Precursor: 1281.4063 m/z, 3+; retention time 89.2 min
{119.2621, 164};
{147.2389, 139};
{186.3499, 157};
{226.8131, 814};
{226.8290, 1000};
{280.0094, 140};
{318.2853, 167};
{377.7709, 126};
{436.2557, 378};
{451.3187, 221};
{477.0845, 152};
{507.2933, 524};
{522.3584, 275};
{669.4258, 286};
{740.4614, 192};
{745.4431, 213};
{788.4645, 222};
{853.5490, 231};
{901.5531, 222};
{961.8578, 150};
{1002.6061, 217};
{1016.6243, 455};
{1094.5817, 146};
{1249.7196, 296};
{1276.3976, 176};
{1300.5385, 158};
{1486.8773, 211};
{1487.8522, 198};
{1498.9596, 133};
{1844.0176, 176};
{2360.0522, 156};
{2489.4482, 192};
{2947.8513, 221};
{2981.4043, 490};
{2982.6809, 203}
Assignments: 451.3187 (y1 +K(+304.21)), 522.3584 (y2 +A), 669.4258 (y3 +F), 740.4614 (y4 +A), 853.5490 (y5 +I), 1249.7196 (y9), 436.2557 (b1 +(+304.21)-M), 507.2933 (b2 +A), 788.4645 (b5 +PAL), 901.5531 (b6 +L), 1002.6061 (b7 +T), 1486.8773 (b12), 1016.6243 (b14^2+ +IK(+304.21))
Peptide call: (+304.21)-MAPALLTGNTIVIK(+304.21)PSEFTPNNAIAFAK(+304.21) (90%)
PTMs: a TMTpro tag on the N-terminus, a TMTpro tag on K14 and a TMTpro tag on K28
Chemical formula: C158[13C]21H292N36[15N]6O47S
Bonds covered: 13 of 27
Order taken from the database: P3-L5, G8-V12, I13-K14, P15-T19, P20-A23

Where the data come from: Digestion enzyme: trypsin. Analysis was carried out on Orbitrap Fusion Lumos.